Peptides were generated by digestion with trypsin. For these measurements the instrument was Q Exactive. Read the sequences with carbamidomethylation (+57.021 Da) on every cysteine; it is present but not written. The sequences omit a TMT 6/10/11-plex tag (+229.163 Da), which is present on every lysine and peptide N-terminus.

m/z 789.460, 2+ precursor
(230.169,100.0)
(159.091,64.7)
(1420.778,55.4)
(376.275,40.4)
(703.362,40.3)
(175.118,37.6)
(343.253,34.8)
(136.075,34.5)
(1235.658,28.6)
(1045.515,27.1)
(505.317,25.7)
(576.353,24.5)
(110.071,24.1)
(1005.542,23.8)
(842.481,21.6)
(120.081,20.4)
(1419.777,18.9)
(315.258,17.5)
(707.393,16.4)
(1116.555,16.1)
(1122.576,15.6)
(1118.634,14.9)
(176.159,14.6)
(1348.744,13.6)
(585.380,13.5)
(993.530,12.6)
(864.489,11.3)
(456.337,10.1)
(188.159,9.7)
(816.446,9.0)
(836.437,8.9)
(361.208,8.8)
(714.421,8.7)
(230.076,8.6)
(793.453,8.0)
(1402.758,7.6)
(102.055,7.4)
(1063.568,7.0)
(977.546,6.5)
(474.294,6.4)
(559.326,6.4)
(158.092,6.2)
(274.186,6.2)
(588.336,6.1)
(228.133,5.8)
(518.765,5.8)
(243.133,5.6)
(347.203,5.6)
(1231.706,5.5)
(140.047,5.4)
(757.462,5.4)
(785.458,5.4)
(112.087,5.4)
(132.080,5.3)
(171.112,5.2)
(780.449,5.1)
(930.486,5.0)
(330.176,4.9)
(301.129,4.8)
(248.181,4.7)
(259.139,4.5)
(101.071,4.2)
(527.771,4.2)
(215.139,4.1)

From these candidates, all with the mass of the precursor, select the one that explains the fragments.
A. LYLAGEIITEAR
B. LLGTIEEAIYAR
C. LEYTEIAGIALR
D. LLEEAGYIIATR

D, peptide LLEEAGYIIATR.

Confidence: 99%
Peak labels:
y1: 175.12
y3: 347.20
y7: 793.45
y8: 864.49
y9: 993.53
y10: 1122.58
y11: 1235.66
b1: 343.25
b2: 456.34
b3: 585.38
b4: 714.42
b5: 785.46
b6: 842.48
b7: 1005.54
b8: 1118.63
b9: 1231.71
y1-NH3: 158.09
y2-NH3: 259.14
y3-NH3: 330.18
a1: 315.26
a5: 757.46
a7: 977.55
parent-H2O²⁺: 780.45
E immonium: 102.06
R-NH3 immonium: 112.09
Y immonium: 136.08
cleaved tag: 230.17